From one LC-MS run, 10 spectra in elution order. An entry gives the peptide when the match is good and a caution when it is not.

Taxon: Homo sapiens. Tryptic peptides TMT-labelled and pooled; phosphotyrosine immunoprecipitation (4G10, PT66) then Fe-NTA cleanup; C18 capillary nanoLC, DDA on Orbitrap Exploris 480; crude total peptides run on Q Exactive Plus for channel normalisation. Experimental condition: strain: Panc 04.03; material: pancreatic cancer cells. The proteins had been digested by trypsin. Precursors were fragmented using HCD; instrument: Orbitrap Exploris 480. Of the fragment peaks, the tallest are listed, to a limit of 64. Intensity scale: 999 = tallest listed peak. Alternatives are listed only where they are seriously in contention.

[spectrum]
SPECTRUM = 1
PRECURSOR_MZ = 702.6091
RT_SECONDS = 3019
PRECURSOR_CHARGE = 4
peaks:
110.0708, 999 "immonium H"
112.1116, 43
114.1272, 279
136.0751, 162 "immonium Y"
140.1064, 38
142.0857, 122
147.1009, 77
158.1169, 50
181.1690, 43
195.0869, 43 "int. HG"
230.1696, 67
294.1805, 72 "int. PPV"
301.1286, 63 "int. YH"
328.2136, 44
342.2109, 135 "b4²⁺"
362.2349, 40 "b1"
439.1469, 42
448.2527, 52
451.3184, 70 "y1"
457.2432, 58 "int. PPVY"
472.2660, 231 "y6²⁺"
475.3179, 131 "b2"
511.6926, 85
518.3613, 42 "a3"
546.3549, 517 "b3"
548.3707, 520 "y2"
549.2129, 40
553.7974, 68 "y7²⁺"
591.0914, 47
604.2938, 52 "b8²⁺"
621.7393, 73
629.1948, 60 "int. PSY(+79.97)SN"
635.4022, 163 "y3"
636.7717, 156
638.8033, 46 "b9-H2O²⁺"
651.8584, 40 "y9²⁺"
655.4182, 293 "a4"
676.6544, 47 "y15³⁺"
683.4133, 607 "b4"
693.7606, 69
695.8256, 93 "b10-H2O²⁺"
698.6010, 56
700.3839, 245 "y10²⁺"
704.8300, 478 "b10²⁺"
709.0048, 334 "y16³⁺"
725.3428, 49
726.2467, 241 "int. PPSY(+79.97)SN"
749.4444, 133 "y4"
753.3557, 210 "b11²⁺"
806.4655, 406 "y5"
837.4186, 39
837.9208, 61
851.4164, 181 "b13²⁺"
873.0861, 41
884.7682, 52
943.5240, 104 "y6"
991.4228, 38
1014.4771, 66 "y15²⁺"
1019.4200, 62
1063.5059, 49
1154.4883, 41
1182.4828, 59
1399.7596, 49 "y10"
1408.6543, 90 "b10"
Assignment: (+304.21)-GLAHPPSY(+79.97)SNPPVYHGNSPK(+304.21)
Match confidence: very high, 99%
Protein match: USP6 N-terminal-like protein (USP6NL, Q92738); Location: 625-644; Measured neutral mass: 2806.407 Da

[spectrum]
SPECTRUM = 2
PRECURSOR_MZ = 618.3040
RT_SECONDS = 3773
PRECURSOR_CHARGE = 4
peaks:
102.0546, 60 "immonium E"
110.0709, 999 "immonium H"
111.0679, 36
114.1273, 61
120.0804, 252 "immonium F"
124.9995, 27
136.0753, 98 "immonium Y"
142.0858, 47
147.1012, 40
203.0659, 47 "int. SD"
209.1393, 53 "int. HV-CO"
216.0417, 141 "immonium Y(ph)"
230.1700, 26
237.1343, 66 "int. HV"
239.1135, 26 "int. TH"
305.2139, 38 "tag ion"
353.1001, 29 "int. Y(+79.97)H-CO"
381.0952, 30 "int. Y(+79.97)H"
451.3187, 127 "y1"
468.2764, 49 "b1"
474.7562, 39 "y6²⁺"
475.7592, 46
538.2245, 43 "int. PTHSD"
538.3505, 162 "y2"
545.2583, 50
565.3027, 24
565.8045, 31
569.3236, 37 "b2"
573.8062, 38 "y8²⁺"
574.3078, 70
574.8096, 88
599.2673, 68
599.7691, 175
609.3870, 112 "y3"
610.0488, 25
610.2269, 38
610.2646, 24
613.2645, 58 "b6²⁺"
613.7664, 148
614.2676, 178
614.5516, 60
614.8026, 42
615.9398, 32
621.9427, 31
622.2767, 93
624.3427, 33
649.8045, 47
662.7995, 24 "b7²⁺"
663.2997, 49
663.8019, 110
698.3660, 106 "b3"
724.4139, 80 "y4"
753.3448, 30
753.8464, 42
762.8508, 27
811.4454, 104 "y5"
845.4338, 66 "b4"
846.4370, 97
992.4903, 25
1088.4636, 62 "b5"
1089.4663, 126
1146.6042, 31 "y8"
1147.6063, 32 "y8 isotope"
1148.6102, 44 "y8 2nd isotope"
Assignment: (+304.21)-YTEFY(+79.97)HVPTHSDASK(+304.21)
Match confidence: very high, 99%
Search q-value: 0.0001; Protein match: PDZ and LIM domain protein 5 (PDLIM5, Q96HC4); Location: 247-261; Measured neutral mass: 2469.187 Da

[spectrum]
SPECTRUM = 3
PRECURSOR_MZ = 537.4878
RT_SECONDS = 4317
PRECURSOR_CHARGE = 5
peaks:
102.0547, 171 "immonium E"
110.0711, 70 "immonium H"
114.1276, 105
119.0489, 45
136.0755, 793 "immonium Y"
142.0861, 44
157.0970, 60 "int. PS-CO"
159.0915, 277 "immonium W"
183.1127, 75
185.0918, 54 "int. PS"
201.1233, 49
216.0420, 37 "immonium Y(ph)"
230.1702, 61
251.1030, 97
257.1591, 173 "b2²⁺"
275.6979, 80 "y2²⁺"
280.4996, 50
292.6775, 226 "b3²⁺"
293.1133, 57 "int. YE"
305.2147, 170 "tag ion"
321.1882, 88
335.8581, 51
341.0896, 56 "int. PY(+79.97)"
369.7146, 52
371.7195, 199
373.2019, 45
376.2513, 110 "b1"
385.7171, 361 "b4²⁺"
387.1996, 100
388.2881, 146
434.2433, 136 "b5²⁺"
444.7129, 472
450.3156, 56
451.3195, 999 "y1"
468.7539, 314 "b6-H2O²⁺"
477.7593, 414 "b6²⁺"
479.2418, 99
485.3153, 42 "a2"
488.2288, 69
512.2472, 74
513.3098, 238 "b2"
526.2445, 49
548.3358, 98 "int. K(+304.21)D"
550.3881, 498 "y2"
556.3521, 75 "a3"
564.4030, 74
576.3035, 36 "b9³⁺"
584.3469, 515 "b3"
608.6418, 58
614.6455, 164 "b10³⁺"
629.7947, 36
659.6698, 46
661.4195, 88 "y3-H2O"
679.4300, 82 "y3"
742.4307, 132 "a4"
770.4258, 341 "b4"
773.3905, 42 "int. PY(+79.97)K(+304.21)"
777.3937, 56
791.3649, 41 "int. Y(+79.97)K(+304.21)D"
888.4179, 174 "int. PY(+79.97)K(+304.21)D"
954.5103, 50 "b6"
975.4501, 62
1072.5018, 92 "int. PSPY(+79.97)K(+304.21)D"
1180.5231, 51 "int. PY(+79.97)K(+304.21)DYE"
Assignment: (+304.21)-AHAWPSPY(+79.97)K(+304.21)DYEVK(+304.21)
Match confidence: low, 50%
Alternatives: (+304.21)-AHAWPSPYK(+304.21)DY(+79.97)EVK(+304.21) (low, 45%)
Too few site-determining ions to place the modification firmly.
Protein match: Retinoic acid-induced protein 3 (GPRC5A, Q8NFJ5); Location: 340-353; Measured neutral mass: 2682.403 Da

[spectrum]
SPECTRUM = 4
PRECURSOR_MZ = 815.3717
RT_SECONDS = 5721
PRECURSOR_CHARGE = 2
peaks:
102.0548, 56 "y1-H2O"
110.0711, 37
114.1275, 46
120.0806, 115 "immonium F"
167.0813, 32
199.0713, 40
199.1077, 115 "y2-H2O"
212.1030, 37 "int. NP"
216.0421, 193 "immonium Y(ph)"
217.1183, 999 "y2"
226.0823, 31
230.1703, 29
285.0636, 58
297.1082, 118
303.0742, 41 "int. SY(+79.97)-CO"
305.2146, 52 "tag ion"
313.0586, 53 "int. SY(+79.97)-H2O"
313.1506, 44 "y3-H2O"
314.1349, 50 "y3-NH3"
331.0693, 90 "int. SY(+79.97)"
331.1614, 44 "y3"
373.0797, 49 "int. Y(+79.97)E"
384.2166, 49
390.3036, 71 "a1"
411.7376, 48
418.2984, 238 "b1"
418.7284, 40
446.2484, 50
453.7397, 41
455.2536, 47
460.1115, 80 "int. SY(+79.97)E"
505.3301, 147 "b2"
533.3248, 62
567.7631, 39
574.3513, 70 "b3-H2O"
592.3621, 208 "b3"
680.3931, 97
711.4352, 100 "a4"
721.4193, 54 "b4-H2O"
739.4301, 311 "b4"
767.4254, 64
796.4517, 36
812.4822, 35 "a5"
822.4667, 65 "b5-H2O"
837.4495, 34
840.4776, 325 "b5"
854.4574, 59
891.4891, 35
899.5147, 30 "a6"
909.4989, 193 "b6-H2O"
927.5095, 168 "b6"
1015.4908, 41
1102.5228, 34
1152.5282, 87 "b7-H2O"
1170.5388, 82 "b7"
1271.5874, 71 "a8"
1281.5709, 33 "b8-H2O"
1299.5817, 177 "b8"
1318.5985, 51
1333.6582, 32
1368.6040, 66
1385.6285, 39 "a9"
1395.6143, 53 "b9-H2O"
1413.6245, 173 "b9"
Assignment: (+304.21)-LSSFTSY(+79.97)ENPT
Match confidence: very high, 99%
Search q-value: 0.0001; Protein match: Protein-tyrosine kinase 6 (PTK6, Q13882); Location: 441-451; Measured neutral mass: 1628.729 Da

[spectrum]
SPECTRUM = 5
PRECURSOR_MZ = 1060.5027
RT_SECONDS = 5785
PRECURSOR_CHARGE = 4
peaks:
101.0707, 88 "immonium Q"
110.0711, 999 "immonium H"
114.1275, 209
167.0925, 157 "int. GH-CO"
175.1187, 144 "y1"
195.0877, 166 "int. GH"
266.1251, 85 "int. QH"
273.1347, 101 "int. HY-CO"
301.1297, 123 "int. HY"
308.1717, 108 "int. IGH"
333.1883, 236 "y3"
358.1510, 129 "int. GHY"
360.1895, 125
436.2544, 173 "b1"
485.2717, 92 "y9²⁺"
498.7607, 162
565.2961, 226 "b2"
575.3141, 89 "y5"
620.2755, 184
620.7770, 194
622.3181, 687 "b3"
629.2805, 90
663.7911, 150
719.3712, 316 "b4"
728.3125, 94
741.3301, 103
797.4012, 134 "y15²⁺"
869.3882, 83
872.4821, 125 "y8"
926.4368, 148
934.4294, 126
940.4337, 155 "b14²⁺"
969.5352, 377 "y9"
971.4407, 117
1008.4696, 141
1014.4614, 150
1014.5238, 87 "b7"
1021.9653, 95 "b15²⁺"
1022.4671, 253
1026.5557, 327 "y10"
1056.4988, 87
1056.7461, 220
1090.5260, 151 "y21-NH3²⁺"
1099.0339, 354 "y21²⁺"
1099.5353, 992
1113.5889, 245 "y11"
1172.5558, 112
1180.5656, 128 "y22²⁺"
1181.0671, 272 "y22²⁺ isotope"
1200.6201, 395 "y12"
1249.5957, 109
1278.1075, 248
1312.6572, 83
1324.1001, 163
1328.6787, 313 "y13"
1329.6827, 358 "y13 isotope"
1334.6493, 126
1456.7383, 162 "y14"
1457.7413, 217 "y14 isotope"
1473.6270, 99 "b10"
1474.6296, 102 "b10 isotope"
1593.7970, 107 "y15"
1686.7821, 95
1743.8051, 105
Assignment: (+304.21)-MEGPPPTY(+79.97)SEVIGHYPGSSFQHQQSSGPPSLLEGTR
Match confidence: very high, 98%
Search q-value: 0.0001; Protein match: Protein TMEPAI (PMEPA1, Q969W9); Location: 225-260; Measured neutral mass: 4237.982 Da

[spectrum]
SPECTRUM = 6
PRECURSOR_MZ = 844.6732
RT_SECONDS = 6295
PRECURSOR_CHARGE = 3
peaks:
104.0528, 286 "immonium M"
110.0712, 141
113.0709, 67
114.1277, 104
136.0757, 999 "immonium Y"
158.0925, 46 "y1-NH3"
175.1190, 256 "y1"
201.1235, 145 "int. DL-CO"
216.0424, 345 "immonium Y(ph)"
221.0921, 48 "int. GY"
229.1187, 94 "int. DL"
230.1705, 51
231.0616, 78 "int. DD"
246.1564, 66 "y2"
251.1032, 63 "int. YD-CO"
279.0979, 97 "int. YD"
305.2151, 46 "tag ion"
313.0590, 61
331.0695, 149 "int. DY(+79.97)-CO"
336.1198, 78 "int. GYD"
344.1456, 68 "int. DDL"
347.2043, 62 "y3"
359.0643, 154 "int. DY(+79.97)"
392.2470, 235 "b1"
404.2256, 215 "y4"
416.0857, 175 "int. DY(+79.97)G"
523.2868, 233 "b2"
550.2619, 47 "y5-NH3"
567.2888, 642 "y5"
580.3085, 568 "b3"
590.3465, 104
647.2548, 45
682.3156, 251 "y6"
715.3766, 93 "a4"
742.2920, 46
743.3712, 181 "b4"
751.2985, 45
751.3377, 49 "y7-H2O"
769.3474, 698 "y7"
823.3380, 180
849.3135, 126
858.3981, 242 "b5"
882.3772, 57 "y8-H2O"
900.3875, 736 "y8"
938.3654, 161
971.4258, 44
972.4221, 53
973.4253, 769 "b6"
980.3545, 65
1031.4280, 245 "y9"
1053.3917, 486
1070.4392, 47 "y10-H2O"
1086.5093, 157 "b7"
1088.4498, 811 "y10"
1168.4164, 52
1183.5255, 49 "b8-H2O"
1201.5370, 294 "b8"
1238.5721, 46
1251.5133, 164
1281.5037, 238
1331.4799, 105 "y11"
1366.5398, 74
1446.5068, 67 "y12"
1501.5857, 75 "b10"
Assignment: (+304.21)-SMGYDDLDY(+79.97)GMMSDYGTAR
Match confidence: high, 95%
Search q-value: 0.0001; Protein match: Catenin delta-1 (CTNND1, O60716); Location: 288-306; Measured neutral mass: 2530.998 Da

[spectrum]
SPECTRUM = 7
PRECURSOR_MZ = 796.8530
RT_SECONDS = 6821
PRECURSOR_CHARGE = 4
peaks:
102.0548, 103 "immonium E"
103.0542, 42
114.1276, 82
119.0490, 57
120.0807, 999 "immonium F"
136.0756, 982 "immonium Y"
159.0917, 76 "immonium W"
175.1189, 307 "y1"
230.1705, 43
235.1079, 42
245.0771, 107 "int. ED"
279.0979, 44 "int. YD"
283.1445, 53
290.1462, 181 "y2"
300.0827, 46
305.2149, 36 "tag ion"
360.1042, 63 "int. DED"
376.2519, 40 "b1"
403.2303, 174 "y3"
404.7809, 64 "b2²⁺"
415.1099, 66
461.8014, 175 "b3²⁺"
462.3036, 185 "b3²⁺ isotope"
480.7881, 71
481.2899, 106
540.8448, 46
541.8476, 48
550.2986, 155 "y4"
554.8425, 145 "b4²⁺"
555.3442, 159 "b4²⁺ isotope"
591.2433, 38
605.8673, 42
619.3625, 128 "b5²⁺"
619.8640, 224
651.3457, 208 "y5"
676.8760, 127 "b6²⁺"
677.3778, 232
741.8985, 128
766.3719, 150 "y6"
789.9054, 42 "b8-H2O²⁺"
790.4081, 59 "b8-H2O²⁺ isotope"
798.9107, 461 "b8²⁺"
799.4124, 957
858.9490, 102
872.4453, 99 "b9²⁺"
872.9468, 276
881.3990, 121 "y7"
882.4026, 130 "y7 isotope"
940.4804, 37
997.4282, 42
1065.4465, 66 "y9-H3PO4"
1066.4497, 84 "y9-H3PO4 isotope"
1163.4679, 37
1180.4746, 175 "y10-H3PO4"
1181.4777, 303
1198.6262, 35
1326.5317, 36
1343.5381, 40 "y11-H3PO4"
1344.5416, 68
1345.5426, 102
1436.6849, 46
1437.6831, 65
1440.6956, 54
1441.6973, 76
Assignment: (+304.21)-AK(+304.21)NWEDEDFYDS(+79.97)DDDTFLDR
Match confidence: high, 85%
Alternatives: (+304.21)-AK(+304.21)NWEDEDFY(+79.97)DSDDDTFLDR (very low, 15%)
Too few site-determining ions to place the modification firmly.
Protein match: Kanadaptin (SLC4A1AP, Q9BWU0); Location: 401-420; Measured neutral mass: 3183.383 Da

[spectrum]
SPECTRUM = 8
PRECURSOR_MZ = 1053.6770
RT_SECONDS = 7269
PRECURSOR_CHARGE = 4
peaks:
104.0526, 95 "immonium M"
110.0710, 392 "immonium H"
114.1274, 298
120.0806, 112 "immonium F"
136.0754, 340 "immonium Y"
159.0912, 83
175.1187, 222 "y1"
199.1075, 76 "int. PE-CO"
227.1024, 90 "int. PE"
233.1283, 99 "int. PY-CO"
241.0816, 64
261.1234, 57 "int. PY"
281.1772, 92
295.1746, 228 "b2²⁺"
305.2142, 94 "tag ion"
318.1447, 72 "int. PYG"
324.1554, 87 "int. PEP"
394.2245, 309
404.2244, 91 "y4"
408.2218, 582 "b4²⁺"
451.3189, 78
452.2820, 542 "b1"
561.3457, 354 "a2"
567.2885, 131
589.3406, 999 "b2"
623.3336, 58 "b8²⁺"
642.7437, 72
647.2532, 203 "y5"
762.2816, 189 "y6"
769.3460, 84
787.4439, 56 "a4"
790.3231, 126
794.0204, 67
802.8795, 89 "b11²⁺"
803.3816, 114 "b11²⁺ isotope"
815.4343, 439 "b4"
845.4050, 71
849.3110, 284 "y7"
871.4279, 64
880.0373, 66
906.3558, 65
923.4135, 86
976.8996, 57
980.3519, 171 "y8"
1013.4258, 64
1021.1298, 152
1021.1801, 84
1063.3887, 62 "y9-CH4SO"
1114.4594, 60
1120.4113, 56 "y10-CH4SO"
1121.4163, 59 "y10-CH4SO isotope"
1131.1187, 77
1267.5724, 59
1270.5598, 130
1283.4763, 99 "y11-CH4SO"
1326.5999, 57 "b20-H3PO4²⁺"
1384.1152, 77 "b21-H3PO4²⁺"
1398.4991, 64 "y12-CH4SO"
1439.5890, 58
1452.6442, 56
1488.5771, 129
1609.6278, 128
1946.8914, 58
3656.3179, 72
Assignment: (+304.21)-FHPEPYGLEDDQRS(+79.97)MGYDDLDYGM(+15.99)MSDY(+79.97)GTAR
Match confidence: low, 50%
Alternatives: (+304.21)-FHPEPYGLEDDQRSM(+15.99)GYDDLDY(+79.97)GMMSDY(+79.97)GTAR (very low, 25%); (+304.21)-FHPEPYGLEDDQRSM(+15.99)GY(+79.97)DDLDYGMMSDY(+79.97)GTAR (very low, 15%)
Too few site-determining ions to place the modification firmly.
Protein match: Catenin delta-1 (CTNND1, O60716); Location: 275-306; Measured neutral mass: 4210.679 Da

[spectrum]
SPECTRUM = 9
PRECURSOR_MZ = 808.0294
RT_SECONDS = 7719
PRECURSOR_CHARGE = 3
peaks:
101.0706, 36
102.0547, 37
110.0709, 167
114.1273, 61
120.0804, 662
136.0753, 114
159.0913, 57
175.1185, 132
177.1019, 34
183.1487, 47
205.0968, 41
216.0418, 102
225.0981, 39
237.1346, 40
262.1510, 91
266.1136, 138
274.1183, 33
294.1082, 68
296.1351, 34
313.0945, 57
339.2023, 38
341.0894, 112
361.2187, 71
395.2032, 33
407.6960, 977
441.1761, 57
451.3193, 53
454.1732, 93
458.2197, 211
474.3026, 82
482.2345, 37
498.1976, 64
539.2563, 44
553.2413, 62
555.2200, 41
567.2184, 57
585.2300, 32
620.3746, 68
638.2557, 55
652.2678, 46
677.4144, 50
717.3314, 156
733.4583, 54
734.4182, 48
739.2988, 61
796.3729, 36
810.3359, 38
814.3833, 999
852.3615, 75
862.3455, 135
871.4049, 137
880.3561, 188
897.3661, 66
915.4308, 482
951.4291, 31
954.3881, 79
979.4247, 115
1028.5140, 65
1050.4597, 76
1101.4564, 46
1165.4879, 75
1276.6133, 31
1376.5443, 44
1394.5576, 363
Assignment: unidentified
Measured neutral mass: 2421.066 Da

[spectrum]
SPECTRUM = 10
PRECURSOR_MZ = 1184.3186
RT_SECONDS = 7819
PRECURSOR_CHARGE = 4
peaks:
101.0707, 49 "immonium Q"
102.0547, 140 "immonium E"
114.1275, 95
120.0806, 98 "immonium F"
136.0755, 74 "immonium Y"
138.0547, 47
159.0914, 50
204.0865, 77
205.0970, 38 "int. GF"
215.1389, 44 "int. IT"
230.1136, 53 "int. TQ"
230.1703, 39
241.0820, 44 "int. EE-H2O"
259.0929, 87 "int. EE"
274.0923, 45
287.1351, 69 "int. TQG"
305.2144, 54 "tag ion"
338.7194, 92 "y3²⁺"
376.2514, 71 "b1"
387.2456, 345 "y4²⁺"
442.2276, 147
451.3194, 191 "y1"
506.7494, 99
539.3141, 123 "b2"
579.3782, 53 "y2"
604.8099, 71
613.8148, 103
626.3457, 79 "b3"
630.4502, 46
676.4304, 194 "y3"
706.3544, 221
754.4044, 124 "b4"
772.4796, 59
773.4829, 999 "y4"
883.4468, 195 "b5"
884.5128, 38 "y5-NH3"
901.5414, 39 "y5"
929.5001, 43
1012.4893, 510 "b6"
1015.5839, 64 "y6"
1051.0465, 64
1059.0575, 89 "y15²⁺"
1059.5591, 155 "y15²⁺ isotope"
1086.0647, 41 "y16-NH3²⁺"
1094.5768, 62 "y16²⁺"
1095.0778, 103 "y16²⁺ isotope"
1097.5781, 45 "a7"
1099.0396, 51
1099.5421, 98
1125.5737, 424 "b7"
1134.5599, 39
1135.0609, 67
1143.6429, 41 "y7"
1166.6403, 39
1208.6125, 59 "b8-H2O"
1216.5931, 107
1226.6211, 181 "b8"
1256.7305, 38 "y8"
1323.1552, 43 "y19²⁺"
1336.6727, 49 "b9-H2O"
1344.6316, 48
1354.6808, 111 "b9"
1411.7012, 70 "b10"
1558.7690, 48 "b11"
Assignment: (+304.21)-AYSQEEITQGFEETGDTLY(+79.97)APYSTHFQLQNQPPQK(+304.21)
Match confidence: low, 50%
Alternatives: (+304.21)-AYSQEEITQGFEETGDTLYAPY(+79.97)STHFQLQNQPPQK(+304.21) (low, 45%)
Too few site-determining ions to place the modification firmly.
Protein match: Retinoic acid-induced protein 3 (GPRC5A, Q8NFJ5); Location: 299-333; Measured neutral mass: 4733.245 Da